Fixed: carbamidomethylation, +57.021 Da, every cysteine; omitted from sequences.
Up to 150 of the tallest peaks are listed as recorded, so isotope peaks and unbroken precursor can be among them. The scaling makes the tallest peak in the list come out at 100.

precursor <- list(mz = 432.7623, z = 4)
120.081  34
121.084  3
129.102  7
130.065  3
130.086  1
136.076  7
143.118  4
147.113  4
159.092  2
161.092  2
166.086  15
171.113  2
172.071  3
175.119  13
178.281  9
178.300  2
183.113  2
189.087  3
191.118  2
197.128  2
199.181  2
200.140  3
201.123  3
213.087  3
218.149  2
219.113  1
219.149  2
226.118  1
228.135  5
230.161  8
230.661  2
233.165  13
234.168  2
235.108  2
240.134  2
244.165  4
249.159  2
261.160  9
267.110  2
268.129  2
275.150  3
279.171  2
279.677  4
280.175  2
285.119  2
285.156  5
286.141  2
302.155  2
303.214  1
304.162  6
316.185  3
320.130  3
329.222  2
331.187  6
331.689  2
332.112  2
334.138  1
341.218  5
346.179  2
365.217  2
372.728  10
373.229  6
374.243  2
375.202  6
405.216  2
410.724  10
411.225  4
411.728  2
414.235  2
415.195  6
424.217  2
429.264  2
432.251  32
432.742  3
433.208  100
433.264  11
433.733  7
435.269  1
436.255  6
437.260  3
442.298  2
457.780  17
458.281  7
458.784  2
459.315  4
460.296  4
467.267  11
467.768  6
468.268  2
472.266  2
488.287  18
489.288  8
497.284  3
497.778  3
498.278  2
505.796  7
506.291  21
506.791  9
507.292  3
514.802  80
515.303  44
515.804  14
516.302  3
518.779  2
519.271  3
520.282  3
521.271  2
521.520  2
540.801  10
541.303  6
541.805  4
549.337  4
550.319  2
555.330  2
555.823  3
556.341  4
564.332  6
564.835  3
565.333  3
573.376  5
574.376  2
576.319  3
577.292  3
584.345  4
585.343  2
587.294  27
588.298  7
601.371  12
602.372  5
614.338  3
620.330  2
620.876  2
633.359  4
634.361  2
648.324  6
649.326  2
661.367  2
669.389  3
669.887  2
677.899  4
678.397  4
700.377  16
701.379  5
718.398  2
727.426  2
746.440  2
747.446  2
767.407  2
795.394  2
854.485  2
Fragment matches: y1 +R at 175.12; y3 +KR at 459.32; y3^2 at 230.16; y5^2 +GD at 316.19; y6^2 +L at 372.73; y8^2 +GI at 457.78; y9^2 +N at 514.80; y10^2 +V at 564.33; y11^2 +L at 620.88; y12^2 +N at 677.90; b2 +IF at 261.16; b3 +L at 374.24; b4 +N at 488.29; b5 +L at 601.37; y5-NH3 at 614.34; y6-NH3 at 727.43; y9-H2O^2 at 505.80; y9-NH3^2 at 506.29; y10-H2O^2 at 555.33; y10-NH3^2 at 555.82; y12-NH3^2 at 669.39; b5-NH3 at 584.35; b8-NH3 at 854.49; a2 at 233.17; a5 at 573.38; int GI-CO at 143.12; int GI at 171.11; int NG at 172.07; int LN-CO at 200.14; int LN at 228.14; int NGI at 285.16; int LGD at 286.14; int LNL at 341.22; int FLN at 375.20; int LGDK at 414.24; imm. F at 120.08; imm. F iso1 at 121.08; y3^2 iso1 at 230.66; a2 iso1 at 234.17; y6^2 iso1 at 373.23; y8^2 iso1 at 458.28; y8^2 iso2 at 458.78; b4 iso1 at 489.29; y9-NH3^2 iso1 at 506.79; y9-NH3^2 iso2 at 507.29; y9^2 iso1 at 515.30; y9^2 iso2 at 515.80; y9^2 iso3 at 516.30; y10^2 iso1 at 564.84; y10^2 iso2 at 565.33; a5 iso1 at 574.38; b5-NH3 iso1 at 585.34; b5 iso1 at 602.37; y12-NH3^2 iso1 at 669.89; y12^2 iso1 at 678.40
Peptide candidates: {"IFLNLVNGILGDKRR": "99%"}
Modified residues: none; Formula: C78H134N24O20; Calculated mass: 1727.0206 Da; Precursor mass error: -0.3 ppm; Matched intensity: 48%; Bond coverage: 10 of 14; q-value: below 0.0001; From protein: Synaptonemal complex protein 2 (Sycp2, Q9CUU3); Observed mass: 1727.020 Da; Stretches of unproven order: I1-F2, G8-I9, G11-D12, K13-R14

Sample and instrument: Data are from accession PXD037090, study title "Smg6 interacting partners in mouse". Sampled organism(s): Mus musculus. Adult mouse testis lysate in nondenaturing buffer; IP with anti-SMG6, anti-SMG7 or rabbit IgG on Dynabeads Protein G; washed; nanoLC (C18, 30 min gradient) Orbitrap MS with HCD data-dependent acquisition. The sample: material: chromatoid body from testis; genotype: Smg6 germ-cell conditional knockout (Ngn3-Cre); extract: DDX4 immunoprecipitation (chromatoid body isolation). Digestion of the proteins employed trypsin. The peptide ions were fragmented by HCD; the mass spectrometer was LTQ Orbitrap Elite.